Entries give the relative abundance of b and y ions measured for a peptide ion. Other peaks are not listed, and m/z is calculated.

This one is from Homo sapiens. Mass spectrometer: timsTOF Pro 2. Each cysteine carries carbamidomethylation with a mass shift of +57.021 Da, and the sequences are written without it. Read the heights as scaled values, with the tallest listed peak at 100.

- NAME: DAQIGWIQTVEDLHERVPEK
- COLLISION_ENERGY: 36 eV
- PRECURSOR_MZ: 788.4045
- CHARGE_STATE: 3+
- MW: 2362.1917
 ProductMz   Relative      label
   315.130         80         b3
   428.214         61         b4
   485.235         72         b5
   671.315         65         b6
   790.407         43     y13^2+
   846.949         85     y14^2+
   939.989         72     y15^2+
   968.500        100     y16^2+
  1025.042         64     y17^2+

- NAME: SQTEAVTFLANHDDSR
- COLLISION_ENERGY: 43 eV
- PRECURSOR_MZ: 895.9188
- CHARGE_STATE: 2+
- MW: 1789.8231
 ProductMz   Relative      label
   216.098         76         b2
   262.151         92         y2
   317.146        100         b3
   446.188         85         b4
   492.205         44         y4
   517.225         89         b5
   616.294         67         b6
   629.264         49         y5
   717.341        100         b7
   743.307         75         y6
   814.344         36         y7
   864.410         36         b8
   927.428         74         y8
  1048.531         38        b10
  1074.496         59         y9
  1162.574         27        b11
  1175.544         48        y10
  1274.612         45        y11
  1529.687         18        b14

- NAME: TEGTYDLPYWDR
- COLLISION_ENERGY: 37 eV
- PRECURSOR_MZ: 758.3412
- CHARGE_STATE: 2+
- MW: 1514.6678
 ProductMz   Relative      label
   288.119         35         b3
   389.167         46         b4
   476.225         19         y3
   552.230         34         b5
   667.257         14         b6
   736.341        100         y5
   780.341         30         b7
   849.425         31         y6
   964.452         28         y7
  1040.457         28         b9
  1127.516         20         y8
  1228.563         19         y9
  1285.585         26        y10

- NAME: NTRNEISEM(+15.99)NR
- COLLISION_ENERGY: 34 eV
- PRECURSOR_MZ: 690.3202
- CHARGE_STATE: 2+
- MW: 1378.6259
 ProductMz   Relative      label
   436.197         60         y3
   652.272         46         y5
   765.356        100         y6
   894.399         34         y7
   944.443         46         b8

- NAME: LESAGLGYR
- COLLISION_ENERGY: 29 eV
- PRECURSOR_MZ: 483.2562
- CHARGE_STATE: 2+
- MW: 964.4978
 ProductMz   Relative      label
   330.166         61         b3
   395.204         65         y3
   508.288         73         y4
   565.309         62         y5
   636.346         69         y6
   723.378        100         y7
   852.421         35         y8

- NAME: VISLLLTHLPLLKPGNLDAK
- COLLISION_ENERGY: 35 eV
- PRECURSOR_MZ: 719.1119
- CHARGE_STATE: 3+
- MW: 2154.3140
 ProductMz   Relative      label
   300.192        100         b3
   421.740         85      y8^2+
   639.893         74     y12^2+
   708.422         61     y13^2+
   714.378         52         y7
   758.946         88     y14^2+
   815.488         92     y15^2+
   842.473         52         y8
   872.030         60     y16^2+
   928.572         87     y17^2+
   969.593         63     b18^2+
   972.088         75     y18^2+
   990.635         48         b9
  1028.630         83     y19^2+
  1165.694         40        y11
  1200.771         19        b11
  1278.778         57        y12
  1313.855         43        b12

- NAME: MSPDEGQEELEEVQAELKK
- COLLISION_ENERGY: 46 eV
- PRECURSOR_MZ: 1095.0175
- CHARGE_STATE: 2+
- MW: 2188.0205
 ProductMz   Relative      label
   560.202         31         b5
   716.430        100         y6
   745.282         92         b7
   874.325         60         b8
  1116.451         67        b10
  1186.668         33        y10
  1444.753         17        y12

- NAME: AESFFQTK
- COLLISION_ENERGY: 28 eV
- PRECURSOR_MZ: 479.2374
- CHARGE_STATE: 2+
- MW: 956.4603
 ProductMz   Relative      label
   248.160         40         y2
   288.119         40         b3
   376.219         59         y3
   523.287         35         y4
   670.356         38         y5
   757.388        100         y6
   886.430         94         y7

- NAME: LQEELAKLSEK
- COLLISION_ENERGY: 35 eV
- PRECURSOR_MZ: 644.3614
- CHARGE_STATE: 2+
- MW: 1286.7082
 ProductMz   Relative      label
   242.150         35         b2
   276.155         56         y2
   363.187         29         y3
   371.193         50         b3
   476.271         25         y4
   812.451         38         b7
   917.530         74         y8
   925.535         36         b8
  1046.573        100         y9
  1141.610         25        b10
  1174.631         16        y10

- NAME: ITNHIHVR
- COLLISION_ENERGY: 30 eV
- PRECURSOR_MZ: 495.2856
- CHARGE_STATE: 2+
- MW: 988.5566
 ProductMz   Relative      label
   411.246         99         y3
   466.241         75         b4
   524.330         96         y4
   579.325         95         b5
   661.389         29         y5
   716.384         73         b6
   775.432         72         y6
   815.452        100         b7
   876.480         70         y7

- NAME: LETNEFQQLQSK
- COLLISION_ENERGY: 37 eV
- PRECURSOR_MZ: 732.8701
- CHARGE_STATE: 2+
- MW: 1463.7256
 ProductMz   Relative      label
   234.145         49         y2
   243.134         97         b2
   362.203         86         y3
   458.225         53         b4
   475.287         71         y4
   587.267         43         b5
   603.346         39         y5
   731.405        100         y6
   734.336         40         b6
   878.473         57         y7
  1007.516         61         y8
  1103.537         28         b9
  1121.559         35         y9
  1222.606         36        y10
  1231.595         54        b10
  1318.627         19        b11
  1351.649         20        y11

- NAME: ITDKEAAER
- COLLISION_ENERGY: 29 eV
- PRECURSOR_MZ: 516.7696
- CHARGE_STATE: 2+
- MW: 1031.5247
 ProductMz   Relative      label
   375.199        100         y3
   446.236         28         y4
   575.278         86         y5
   703.373         98         y6
   818.400         67         y7
   919.448         61         y8

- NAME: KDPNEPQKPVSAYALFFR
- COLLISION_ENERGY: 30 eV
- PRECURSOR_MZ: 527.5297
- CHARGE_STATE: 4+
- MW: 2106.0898
 ProductMz   Relative      label
   322.187         43         y2
   455.225        100         b4
   469.256         24         y3
   582.340         44         y4
   584.267         54         b5
   646.336         63     b12^2+
   653.377         45         y5